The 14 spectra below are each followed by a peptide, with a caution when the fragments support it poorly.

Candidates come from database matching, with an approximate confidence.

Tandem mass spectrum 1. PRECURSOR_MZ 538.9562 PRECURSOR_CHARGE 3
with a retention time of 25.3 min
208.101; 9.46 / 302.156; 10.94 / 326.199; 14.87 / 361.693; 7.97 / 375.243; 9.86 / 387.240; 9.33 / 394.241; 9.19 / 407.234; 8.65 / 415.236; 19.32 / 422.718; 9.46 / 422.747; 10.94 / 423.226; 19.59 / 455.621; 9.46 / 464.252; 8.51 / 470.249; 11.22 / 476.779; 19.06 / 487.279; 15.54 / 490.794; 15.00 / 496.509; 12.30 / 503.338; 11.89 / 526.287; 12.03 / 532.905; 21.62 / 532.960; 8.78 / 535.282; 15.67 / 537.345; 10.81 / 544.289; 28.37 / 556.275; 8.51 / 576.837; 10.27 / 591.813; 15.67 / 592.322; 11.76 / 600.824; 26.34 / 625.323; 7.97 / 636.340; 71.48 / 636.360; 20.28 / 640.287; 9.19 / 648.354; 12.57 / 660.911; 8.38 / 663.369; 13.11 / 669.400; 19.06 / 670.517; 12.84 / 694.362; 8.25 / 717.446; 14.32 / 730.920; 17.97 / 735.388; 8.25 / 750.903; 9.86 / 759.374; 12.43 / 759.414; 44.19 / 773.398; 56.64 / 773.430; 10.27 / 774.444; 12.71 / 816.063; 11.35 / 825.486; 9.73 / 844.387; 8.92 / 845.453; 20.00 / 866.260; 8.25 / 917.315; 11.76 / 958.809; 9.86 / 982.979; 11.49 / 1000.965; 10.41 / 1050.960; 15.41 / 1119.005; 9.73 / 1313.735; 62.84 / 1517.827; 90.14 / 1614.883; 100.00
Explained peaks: nothing assigned
Possible peptides: unidentified

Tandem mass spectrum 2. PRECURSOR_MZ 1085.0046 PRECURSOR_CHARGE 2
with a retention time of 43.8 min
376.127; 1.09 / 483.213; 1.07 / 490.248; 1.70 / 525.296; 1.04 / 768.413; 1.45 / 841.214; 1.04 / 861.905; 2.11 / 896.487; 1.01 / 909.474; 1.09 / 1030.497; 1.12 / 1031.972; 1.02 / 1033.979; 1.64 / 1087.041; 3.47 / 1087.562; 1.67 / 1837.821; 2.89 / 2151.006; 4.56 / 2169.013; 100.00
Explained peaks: nothing assigned
Possible peptides: none found

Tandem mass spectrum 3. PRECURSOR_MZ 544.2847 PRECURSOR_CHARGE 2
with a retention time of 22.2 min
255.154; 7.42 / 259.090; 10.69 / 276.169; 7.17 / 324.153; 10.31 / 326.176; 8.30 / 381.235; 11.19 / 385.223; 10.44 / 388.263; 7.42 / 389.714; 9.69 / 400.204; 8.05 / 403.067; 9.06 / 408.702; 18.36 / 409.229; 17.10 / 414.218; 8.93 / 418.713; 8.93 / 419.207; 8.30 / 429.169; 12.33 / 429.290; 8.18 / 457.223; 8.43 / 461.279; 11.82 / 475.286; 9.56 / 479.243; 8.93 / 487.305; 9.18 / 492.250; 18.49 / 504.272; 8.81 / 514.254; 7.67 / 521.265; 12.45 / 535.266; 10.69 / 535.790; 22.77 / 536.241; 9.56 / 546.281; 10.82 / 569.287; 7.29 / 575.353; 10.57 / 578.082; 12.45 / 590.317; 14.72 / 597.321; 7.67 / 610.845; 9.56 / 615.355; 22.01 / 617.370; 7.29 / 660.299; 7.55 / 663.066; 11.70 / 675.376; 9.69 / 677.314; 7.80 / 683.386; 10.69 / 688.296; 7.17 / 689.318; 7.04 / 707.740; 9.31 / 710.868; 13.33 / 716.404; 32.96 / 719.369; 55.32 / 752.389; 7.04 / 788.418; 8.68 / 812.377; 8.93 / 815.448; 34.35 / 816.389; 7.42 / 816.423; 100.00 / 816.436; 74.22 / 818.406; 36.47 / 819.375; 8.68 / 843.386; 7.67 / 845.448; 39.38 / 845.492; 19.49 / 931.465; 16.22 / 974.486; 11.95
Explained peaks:
845.45: y7
716.40: y6
615.36: y5
974.49: y8
414.22: y7-H2O 2+
Possible peptides:
1. IEETETLPR (confidence 90%)

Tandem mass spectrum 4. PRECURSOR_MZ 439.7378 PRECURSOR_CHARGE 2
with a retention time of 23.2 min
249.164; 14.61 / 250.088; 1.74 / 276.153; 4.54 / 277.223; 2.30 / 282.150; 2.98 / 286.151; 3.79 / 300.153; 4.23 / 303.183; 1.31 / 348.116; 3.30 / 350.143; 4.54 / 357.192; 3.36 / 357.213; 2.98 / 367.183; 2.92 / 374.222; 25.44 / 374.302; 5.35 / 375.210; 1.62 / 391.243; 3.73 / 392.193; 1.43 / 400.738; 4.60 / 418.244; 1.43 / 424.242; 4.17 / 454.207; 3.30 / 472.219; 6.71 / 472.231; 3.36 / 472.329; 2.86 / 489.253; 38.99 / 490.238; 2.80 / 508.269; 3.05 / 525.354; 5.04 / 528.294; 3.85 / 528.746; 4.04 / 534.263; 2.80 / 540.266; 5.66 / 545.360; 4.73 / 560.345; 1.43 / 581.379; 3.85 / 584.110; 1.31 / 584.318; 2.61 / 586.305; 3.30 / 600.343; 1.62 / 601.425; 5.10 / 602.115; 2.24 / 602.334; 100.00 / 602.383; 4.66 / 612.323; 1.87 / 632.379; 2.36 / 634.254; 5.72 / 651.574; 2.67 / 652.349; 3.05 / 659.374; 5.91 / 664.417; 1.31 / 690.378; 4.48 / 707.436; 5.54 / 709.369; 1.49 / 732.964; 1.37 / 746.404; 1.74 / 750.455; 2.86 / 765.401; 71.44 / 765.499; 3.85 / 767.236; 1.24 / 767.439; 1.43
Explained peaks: nothing assigned
Possible peptides: unknown

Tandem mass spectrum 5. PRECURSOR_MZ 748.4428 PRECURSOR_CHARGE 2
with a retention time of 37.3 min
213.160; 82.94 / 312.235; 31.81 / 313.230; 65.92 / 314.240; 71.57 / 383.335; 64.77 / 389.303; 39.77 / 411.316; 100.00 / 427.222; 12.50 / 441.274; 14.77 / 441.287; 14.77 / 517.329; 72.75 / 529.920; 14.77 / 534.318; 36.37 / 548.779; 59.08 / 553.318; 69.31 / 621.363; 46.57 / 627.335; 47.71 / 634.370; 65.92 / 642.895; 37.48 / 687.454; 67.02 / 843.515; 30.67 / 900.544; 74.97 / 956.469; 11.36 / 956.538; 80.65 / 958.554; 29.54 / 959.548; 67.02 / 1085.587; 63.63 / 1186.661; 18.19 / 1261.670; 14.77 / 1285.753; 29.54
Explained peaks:
213.16: b2
956.54: y9
517.33: y4
1085.59: y10
441.27: int LVVE
Possible peptides:
1. VLVVEGGPIDEKLK (confidence 85%)

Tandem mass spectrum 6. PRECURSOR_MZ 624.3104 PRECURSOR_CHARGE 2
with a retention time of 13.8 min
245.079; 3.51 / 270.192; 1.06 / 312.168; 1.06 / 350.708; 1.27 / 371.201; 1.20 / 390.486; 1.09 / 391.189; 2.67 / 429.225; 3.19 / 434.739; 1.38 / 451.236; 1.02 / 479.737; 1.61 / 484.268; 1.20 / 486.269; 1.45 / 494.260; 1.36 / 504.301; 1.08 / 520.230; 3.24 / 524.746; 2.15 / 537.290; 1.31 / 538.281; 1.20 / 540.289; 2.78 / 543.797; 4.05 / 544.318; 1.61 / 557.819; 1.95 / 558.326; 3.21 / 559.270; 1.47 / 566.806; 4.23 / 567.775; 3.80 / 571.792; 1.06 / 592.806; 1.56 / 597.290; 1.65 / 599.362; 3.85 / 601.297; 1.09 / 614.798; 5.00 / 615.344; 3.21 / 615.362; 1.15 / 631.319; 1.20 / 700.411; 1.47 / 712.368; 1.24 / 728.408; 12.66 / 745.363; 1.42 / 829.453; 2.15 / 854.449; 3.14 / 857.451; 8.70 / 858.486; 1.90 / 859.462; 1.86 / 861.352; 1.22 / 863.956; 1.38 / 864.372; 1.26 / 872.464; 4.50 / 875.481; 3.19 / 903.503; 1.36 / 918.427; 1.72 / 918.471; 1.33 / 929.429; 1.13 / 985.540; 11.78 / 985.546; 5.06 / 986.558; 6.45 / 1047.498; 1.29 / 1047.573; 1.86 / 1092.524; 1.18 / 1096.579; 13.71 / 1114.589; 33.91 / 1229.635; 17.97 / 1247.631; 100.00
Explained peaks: nothing assigned
Possible peptides: no peptide assigned

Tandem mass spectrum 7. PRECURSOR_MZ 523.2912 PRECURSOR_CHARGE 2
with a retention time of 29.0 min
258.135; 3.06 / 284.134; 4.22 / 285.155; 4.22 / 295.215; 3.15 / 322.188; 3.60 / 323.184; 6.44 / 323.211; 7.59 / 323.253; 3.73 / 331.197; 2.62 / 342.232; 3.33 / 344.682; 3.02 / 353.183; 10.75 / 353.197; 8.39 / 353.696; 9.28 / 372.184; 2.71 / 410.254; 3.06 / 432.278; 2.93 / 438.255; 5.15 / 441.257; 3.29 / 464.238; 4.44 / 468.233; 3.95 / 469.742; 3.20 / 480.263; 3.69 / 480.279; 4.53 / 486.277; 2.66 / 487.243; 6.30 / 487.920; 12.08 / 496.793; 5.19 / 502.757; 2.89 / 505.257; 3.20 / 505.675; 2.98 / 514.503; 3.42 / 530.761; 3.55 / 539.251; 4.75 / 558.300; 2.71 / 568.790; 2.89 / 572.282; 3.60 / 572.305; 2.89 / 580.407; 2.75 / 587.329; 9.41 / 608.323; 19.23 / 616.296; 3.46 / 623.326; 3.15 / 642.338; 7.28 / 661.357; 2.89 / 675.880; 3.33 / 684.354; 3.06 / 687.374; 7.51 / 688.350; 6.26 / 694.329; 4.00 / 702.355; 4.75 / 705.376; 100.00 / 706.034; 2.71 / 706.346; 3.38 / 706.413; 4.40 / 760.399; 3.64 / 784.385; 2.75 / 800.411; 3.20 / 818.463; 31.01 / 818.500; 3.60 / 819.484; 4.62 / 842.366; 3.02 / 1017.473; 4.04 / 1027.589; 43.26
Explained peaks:
705.38: y6
818.46: y7
608.32: y5
323.21: b3-H2O
688.35: y6-NH3
480.26: y4
322.19: y2
344.68: y6-NH3 2+
Possible peptides:
1. QVLPQGTFR (confidence 90%)

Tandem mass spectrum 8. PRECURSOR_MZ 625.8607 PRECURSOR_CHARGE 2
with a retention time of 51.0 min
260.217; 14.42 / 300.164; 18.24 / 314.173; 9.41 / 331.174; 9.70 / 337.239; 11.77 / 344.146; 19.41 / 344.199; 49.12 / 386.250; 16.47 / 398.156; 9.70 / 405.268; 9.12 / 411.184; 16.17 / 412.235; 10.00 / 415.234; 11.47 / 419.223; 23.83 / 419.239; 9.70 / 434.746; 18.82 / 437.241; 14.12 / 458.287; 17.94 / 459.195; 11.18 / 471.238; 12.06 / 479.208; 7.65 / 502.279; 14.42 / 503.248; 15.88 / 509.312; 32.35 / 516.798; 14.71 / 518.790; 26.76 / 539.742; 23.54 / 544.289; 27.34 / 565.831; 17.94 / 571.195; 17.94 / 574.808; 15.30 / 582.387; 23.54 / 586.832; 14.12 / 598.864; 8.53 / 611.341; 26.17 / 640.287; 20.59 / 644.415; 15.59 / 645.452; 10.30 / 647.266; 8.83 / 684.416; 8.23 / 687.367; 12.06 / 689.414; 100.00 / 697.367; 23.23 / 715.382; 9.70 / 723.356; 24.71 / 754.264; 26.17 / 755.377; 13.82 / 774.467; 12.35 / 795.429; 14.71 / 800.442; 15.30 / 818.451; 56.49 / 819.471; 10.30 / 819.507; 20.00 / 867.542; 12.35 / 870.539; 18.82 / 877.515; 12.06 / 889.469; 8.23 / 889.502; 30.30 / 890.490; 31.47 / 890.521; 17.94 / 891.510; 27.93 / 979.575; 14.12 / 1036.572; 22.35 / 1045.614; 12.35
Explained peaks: nothing assigned
Possible peptides: no confident match

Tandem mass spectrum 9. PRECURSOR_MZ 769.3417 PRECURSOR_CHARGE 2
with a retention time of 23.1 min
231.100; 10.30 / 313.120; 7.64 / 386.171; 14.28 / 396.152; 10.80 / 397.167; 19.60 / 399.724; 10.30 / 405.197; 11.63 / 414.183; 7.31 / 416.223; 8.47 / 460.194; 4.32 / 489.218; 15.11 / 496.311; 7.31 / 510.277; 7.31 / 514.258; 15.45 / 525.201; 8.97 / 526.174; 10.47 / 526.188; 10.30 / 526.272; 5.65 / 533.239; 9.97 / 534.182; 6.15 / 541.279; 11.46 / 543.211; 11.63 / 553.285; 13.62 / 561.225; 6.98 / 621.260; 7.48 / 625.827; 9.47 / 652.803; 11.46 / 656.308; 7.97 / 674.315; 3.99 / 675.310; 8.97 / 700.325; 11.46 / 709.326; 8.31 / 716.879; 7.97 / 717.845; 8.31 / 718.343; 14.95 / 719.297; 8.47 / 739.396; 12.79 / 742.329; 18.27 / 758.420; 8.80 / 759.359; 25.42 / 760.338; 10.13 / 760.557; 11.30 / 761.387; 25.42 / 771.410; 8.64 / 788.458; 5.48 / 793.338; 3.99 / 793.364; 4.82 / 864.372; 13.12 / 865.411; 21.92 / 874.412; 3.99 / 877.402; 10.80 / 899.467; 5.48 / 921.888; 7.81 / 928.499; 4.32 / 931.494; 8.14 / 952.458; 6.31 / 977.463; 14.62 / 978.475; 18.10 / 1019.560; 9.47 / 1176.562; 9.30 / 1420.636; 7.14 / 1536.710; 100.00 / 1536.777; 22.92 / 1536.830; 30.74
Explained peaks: nothing assigned
Possible peptides: unknown

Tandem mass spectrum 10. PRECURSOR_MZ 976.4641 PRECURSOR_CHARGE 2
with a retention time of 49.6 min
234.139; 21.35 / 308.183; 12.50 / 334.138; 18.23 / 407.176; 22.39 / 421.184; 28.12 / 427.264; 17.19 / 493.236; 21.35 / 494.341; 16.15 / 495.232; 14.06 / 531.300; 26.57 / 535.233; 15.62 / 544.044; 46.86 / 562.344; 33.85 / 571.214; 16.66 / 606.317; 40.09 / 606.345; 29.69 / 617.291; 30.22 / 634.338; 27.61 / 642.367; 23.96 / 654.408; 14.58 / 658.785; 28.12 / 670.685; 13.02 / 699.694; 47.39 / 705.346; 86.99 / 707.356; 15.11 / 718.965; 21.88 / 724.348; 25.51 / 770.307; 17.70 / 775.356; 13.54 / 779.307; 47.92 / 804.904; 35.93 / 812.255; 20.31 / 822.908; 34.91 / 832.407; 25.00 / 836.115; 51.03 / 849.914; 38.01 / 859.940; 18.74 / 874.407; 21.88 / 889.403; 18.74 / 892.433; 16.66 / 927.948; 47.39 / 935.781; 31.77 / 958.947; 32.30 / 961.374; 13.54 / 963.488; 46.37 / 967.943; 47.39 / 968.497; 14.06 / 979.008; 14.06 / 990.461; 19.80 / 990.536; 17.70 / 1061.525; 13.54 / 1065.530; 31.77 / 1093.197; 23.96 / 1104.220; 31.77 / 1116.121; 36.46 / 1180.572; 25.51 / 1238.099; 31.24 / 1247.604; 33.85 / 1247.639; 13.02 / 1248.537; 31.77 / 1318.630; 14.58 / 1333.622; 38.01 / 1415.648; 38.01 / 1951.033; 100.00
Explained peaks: nothing assigned
Possible peptides: unassigned

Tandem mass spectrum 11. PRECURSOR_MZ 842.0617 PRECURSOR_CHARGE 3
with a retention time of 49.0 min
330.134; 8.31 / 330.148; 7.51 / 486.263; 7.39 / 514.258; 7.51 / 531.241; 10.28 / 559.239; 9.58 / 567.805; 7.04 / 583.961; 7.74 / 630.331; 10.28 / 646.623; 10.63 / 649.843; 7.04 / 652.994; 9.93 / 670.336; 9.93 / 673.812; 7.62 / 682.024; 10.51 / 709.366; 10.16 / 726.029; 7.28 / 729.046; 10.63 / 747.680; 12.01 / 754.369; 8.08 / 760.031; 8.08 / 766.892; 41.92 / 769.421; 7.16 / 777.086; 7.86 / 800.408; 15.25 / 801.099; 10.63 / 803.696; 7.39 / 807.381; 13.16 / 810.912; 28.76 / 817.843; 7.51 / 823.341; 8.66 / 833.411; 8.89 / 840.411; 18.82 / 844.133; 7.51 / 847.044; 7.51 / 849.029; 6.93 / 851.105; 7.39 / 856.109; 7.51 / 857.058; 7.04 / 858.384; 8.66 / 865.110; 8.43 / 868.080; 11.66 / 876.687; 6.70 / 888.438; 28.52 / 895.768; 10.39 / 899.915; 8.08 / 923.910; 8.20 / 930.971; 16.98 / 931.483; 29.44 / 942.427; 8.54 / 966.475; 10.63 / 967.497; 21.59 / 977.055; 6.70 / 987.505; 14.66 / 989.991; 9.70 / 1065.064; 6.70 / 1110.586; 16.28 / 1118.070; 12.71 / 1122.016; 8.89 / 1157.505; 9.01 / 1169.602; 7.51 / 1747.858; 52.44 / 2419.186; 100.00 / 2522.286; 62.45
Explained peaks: nothing assigned
Possible peptides: no confident match

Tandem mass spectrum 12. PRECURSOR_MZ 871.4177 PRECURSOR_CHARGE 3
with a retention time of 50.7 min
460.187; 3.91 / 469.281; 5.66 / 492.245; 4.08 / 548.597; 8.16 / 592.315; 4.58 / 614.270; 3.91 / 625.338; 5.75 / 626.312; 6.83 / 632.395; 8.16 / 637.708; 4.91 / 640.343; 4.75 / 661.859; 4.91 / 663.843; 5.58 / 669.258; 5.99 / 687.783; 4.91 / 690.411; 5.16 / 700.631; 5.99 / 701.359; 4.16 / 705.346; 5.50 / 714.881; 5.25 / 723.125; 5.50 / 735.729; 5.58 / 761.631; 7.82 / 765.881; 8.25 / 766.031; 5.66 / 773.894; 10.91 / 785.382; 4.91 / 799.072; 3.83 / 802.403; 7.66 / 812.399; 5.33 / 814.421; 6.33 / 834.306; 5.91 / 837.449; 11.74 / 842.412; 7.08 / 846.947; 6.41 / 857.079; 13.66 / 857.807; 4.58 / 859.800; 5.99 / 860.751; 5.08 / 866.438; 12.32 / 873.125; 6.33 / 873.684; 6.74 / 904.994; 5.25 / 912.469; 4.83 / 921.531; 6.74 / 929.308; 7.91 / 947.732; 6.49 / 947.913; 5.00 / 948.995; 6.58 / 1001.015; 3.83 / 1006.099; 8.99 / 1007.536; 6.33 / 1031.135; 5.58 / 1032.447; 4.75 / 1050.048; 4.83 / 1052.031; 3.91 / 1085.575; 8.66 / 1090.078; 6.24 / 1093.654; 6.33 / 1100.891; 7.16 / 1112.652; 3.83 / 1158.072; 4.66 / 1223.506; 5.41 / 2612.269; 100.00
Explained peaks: nothing assigned
Possible peptides: unassigned

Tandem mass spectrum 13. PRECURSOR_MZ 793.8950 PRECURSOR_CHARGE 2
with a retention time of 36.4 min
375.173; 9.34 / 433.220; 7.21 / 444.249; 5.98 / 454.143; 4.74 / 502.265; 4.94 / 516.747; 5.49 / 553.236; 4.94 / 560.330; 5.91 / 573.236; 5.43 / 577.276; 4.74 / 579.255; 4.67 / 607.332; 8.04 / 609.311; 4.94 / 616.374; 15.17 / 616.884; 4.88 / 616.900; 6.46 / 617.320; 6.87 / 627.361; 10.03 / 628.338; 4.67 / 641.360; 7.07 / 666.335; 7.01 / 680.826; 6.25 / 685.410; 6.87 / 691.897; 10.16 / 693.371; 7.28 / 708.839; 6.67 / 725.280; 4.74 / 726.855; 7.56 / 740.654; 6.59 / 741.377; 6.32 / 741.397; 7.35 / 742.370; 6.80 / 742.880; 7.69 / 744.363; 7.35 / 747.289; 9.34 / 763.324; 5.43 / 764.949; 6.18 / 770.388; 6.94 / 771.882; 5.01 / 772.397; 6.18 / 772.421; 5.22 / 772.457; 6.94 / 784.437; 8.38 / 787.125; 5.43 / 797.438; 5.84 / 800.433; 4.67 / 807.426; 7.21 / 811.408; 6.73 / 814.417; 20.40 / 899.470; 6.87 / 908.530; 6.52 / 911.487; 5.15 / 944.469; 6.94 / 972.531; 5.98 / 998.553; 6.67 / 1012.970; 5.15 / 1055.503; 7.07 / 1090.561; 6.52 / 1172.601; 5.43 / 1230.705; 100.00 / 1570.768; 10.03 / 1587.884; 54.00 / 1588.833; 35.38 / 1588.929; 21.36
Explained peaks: nothing assigned
Possible peptides: none found

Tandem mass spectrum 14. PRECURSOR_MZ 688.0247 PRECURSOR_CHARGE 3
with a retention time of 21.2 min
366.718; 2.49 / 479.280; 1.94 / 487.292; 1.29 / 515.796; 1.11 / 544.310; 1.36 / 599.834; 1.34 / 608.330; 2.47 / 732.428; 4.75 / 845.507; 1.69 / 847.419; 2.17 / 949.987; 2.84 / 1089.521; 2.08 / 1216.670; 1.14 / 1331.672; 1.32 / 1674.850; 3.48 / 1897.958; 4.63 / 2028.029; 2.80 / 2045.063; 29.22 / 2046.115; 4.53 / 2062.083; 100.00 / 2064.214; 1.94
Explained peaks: nothing assigned
Possible peptides: no peptide assigned

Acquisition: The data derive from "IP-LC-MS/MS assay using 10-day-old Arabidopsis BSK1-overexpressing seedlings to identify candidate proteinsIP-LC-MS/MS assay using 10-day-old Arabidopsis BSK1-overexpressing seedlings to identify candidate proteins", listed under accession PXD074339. Biological source: Arabidopsis thaliana. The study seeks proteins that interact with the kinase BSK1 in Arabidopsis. Recorded for this sample: material: seedlings; time: 10 days; extract: anti-GFP immunoprecipitation. The protease used was trypsin. Fragmentation by CID; spectra measured on timsTOF Pro.